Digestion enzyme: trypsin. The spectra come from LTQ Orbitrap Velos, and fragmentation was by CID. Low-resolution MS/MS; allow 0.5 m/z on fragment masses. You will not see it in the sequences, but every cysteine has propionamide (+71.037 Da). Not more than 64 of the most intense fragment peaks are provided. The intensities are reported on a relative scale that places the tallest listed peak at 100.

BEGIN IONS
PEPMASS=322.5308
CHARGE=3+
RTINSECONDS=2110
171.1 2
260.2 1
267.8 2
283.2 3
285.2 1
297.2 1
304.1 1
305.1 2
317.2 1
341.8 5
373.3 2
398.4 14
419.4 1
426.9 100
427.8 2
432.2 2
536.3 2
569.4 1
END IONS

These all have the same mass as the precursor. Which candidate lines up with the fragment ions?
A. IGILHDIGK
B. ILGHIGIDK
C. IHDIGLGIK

Chosen: A (IGILHDIGK). The matched b and y ions number 9 for A, 4 for B and 4 for C.

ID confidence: almost certain
Explained peaks:
b2+: 171.1
b5++: 267.8
y6++: 341.8
y7++: 398.4
y8++: 426.9